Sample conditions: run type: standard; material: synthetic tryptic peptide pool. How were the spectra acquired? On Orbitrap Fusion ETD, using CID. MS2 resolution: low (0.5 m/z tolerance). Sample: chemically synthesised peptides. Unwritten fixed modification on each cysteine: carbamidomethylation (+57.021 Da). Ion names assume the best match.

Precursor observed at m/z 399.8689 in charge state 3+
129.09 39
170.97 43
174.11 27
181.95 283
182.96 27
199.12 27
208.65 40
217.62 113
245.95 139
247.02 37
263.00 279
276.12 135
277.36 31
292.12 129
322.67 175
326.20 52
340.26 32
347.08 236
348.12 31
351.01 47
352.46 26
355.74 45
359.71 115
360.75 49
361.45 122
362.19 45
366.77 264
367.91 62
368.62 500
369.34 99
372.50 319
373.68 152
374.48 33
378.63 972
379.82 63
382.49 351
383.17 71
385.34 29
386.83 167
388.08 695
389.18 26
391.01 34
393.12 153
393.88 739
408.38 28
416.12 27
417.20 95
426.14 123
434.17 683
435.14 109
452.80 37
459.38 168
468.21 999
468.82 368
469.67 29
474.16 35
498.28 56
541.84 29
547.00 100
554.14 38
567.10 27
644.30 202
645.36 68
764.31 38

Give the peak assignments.
276.12 is y2 +TR | 347.08 is y3 +A | 434.17 is y4 +S | 217.62 is y4^2 | 644.30 is y6 +PL | 322.67 is y6^2 | 386.83 is y7^2 +K | 468.21 is y8^2 +Y | 541.84 is y9^2 +M(ox) | 361.45 is y9^3 | 263.00 is b2 +DM(ox) | 554.14 is b4 +YK | 326.20 is b5^2 +P | 764.31 is b6 +L | 382.49 is b6^2 | 416.12 is y4-H2O | 459.38 is y8-H2O^2 | 417.20 is y4-NH3 or b7-H2O^2 | 426.14 is b3 or b7^2 | 393.88 is precursor-H2O^3 | 435.14 is y4 iso1 | 645.36 is y6 iso1

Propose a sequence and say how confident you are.
DM(ox)YKPLSATR
Confidence: high
Alternative assignments: nothing close

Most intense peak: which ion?
m/z 468.21 corresponds to y8^2, i.e. the last 8 residues (YKPLSATR), charge 2+.